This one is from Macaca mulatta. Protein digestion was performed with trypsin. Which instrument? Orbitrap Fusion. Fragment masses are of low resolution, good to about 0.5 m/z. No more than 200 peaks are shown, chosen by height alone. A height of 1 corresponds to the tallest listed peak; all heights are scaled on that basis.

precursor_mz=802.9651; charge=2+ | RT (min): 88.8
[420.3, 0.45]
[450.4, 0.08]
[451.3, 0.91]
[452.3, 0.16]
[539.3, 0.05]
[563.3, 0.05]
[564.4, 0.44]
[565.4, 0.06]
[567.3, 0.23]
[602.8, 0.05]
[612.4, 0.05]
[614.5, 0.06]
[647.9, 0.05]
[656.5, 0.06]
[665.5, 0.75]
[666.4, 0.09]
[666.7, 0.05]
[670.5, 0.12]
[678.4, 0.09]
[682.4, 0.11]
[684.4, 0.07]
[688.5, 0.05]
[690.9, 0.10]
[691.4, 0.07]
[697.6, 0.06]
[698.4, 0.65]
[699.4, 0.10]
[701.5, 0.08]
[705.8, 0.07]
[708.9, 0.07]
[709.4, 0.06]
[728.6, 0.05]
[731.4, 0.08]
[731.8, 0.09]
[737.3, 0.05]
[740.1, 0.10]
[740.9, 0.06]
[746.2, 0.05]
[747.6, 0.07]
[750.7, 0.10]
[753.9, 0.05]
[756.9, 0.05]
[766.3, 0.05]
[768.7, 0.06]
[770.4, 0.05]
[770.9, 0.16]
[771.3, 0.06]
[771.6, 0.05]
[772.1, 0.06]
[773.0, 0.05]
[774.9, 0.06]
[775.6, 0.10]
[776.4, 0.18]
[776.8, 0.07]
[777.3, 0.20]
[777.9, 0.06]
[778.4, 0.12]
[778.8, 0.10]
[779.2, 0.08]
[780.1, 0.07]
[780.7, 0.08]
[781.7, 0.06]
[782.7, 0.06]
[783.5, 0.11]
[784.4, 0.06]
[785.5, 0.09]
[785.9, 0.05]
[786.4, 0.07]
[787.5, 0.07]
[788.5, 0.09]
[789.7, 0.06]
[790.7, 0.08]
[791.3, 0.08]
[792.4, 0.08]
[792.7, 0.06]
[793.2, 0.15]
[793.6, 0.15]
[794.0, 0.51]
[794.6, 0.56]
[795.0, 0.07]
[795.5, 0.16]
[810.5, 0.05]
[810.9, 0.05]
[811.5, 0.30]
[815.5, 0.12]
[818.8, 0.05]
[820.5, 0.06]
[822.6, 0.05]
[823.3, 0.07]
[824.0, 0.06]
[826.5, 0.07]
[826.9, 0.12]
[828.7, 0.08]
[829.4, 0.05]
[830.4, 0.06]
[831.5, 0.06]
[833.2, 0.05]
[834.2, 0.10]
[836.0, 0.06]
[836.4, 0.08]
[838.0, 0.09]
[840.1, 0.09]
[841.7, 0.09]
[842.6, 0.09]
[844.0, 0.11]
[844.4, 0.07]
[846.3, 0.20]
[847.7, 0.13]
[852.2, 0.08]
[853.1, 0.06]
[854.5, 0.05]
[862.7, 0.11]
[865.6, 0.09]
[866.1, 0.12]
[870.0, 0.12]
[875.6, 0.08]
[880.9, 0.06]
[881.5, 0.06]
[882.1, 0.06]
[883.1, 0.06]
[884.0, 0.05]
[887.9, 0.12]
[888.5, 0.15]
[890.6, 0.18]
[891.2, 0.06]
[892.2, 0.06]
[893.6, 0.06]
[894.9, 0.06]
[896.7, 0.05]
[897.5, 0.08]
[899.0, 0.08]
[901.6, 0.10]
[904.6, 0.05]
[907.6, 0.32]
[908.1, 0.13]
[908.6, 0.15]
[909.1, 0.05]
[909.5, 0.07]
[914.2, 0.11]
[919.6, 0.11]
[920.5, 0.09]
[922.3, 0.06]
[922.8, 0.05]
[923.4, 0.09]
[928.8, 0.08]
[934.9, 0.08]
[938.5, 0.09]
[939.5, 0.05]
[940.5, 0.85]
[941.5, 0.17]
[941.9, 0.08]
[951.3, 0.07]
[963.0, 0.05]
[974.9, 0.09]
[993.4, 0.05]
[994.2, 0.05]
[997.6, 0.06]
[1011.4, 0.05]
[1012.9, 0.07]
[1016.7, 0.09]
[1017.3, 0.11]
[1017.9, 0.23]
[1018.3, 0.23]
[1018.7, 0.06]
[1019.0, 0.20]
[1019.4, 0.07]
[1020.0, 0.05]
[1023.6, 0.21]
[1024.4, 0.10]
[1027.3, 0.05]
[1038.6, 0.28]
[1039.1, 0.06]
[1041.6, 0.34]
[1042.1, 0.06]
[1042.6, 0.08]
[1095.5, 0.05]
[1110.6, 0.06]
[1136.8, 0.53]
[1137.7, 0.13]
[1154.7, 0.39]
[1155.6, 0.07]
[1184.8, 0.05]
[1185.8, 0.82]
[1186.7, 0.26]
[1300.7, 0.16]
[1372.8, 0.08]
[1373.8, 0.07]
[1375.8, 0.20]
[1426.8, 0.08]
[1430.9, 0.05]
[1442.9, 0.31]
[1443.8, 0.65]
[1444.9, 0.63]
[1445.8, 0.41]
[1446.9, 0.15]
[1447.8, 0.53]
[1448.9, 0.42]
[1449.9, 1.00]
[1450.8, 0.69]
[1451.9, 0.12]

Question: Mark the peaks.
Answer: [(420.3, "b1"), (451.3, "y1"), (452.3, "y1 M+1"), (564.4, "y2"), (565.4, "y2 M+1"), (567.3, "b2"), (665.5, "y3"), (666.4, "y3 M+1"), (698.4, "b3"), (699.4, "b3 M+1"), (794.0, "prec-H2O++"), (794.6, "y4"), (811.5, "b4"), (890.6, "y5-NH3"), (907.6, "y5"), (940.5, "b5"), (941.5, "b5 M+1"), (1023.6, "b6-H2O"), (1024.4, "b6-H2O M+1"), (1038.6, "y6"), (1041.6, "b6"), (1154.7, "b7"), (1155.6, "b7 M+1"), (1185.8, "y7"), (1186.7, "y7 M+1")]

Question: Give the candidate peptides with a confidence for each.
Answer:
1. [TMTpro]-DFMLETIK[TMTpro] (almost certain, 99%)

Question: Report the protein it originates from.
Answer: Hyaluronidase (EGK_14090, A0A8J8Y560), residues 198 to 205; the same sequence is also encoded elsewhere (other genes: 1).